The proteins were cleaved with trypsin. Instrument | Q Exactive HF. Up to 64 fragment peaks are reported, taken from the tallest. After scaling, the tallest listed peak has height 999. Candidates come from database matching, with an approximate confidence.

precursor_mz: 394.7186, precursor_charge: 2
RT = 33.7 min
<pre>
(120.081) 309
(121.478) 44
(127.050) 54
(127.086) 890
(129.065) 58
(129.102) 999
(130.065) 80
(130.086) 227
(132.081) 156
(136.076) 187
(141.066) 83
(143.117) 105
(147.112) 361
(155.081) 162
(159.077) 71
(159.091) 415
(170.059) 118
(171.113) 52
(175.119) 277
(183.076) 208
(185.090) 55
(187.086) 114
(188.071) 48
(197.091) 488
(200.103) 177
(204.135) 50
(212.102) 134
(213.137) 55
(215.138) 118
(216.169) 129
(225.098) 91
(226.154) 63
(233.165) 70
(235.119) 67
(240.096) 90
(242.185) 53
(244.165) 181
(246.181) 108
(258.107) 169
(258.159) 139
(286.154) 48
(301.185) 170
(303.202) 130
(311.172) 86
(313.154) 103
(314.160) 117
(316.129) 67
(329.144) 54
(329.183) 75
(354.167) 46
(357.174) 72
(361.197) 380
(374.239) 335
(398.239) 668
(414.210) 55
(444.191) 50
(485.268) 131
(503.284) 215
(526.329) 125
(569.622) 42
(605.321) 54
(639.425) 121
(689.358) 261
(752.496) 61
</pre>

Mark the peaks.
129.102	y1-H2O+
130.086	y1-NH3+
147.112	y1+
159.091	imm. W
240.096	EAG-H2O internal
246.181	y2+
258.107	EAG internal
258.159	a2+
286.154	b2+
303.202	y3+
357.174	EAGV internal
374.239	y4+
485.268	y5-H2O+
503.284	y5+
689.358	y6+

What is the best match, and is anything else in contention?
{"VWEAGVK": "99%"}

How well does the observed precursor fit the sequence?
The mass error is -0.2 ppm, as the calculated m/z is 394.7187.

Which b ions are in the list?
b2.

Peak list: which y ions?
y1, y2, y3, y4, y5 and y6.